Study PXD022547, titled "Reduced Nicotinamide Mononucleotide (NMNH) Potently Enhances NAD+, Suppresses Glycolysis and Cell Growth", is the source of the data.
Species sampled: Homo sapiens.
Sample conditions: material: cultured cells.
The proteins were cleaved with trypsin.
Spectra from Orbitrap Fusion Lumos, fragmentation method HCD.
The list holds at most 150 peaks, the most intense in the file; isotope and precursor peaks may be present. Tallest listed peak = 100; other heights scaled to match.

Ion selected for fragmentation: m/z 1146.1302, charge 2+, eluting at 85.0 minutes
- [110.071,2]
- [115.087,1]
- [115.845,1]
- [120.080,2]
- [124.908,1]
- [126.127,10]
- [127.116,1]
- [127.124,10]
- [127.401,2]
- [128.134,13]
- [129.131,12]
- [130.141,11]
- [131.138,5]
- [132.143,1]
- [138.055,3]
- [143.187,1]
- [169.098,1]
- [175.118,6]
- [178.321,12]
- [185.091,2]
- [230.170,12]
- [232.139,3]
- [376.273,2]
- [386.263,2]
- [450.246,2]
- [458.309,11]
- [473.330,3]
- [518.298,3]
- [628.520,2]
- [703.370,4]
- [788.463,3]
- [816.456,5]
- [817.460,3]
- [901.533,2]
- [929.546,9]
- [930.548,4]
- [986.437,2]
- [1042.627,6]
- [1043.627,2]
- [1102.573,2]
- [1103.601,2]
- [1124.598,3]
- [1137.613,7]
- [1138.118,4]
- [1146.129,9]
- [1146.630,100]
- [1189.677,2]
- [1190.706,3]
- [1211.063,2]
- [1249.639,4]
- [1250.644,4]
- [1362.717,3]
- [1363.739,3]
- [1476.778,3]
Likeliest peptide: C[Carbamidomethyl]K[TMT6plex]GQLLIFGATNWDLIGR
Assignment confidence: almost certain, 99%
PTMs: carbamidomethylation on C1 and a TMT 6/10/11-plex tag on K2; Elemental formula: C101[13C]4H168N27[15N]O27S; Intensity explained: 51%; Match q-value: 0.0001; Protein match: Protein RCC2 (RCC2, Q9P258); Organism: Homo sapiens; Observed mass: 2290.246 Da
Assignments:
120.080  imm F
126.127  reporter
127.124  reporter
128.134  reporter
129.131  reporter
130.141  reporter
131.138  reporter
132.143  reporter isotope
175.118  y1
230.170  intact tag
232.139  y2
458.309  y4
518.298  b2
703.370  b4
788.463  a5
816.456  b5
817.460  b5 isotope
929.546  b6
930.548  b6 isotope
1042.627  b7
1043.627  b7 isotope
1102.573  y10
1137.613  precursor-NH3^2
1138.118  precursor-NH3^2 isotope
1146.129  precursor^2
1189.677  b8
1249.639  y11
1250.644  y11 isotope
1362.717  y12